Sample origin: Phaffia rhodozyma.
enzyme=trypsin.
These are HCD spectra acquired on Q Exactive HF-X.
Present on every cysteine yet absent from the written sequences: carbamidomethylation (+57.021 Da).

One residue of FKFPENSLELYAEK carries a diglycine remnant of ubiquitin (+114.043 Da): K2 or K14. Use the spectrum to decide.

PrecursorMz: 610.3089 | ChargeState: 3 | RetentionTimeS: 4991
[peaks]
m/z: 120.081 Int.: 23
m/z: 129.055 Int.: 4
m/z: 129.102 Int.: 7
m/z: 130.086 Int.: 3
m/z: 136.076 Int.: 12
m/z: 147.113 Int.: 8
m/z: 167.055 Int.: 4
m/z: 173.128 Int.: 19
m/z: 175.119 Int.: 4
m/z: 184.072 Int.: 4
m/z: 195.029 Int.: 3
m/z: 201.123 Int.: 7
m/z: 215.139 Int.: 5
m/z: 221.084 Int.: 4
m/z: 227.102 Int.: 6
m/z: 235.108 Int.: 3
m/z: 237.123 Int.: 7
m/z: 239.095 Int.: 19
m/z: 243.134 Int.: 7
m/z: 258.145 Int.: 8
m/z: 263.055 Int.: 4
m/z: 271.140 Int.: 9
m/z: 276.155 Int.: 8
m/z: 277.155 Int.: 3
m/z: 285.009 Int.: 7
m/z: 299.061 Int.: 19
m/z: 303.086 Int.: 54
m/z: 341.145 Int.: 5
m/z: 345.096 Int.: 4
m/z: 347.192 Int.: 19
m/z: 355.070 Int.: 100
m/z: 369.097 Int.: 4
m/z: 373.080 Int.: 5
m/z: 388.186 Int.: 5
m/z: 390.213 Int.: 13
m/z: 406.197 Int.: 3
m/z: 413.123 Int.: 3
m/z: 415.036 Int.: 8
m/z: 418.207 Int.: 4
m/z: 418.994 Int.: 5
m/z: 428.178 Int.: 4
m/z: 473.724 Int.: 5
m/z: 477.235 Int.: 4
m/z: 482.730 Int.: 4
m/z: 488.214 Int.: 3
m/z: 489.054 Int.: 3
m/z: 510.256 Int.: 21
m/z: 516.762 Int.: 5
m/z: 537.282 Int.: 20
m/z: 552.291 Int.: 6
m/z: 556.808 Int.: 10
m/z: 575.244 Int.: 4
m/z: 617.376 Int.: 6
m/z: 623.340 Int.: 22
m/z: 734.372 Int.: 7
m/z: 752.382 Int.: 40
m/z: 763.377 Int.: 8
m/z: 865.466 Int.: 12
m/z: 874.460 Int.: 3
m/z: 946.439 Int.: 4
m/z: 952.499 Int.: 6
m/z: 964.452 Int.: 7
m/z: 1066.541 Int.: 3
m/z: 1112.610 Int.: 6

y4 at 510.256, y5 at 623.340 and y6 at 752.382 can be matched with the modification on K2, but not with it on K14. The peptide is FK(+114.04)FPENSLELYAEK, with the modification on K2.

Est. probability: 0.99
Labelled peaks: {"752.382": "y6", "120.081": "imm F", "623.340": "y5", "510.256": "y4", "537.282": "b3", "347.192": "y3", "390.213": "b2", "865.466": "y7", "136.076": "imm Y", "147.113": "y1", "276.155": "y2", "763.377": "b5", "258.145": "y2-H2O", "964.452": "b7", "129.102": "y1-H2O", "734.372": "y6-H2O", "952.499": "y8", "341.145": "internal PEN", "473.724": "b7-H2O++", "388.186": "internal ELY-H2O", "946.439": "b7-H2O", "428.178": "internal PENS", "482.730": "b7++", "477.235": "internal ELYA", "130.086": "y1-NH3", "1066.541": "y9", "488.214": "internal FPEN", "406.197": "internal ELY"}